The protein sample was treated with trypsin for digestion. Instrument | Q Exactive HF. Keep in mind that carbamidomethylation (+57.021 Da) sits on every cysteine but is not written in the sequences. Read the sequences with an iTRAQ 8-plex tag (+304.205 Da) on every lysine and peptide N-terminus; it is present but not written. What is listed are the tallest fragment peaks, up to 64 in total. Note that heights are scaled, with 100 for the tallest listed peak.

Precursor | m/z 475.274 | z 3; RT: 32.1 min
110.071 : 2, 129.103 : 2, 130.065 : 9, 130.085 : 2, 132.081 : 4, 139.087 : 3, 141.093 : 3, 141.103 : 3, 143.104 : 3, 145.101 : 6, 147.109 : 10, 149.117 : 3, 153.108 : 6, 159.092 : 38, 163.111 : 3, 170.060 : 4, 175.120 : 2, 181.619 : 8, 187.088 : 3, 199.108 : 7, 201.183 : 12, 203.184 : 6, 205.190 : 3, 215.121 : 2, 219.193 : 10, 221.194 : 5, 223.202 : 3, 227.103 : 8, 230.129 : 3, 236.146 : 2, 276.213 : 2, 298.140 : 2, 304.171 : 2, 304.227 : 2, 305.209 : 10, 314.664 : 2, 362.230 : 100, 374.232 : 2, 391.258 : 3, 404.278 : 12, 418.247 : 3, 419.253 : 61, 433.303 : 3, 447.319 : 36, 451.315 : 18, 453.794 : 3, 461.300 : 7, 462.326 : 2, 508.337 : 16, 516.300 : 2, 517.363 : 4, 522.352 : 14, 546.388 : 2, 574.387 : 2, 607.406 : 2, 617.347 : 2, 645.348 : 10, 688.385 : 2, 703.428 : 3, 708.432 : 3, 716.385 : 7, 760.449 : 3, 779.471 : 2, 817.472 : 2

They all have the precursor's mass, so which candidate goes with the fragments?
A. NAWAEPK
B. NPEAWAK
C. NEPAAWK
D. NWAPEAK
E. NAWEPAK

B

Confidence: 99%
Labelled peaks:
immonium W	159.092
internal PEA	298.140
cleaved tag	305.209
a1	391.258
b1	419.253
y1-H2O	433.303
y1	451.315
b2	516.300
y2	522.352
a3	617.347
b3	645.348
a4	688.385
y3	708.432
b4	716.385
y4	779.471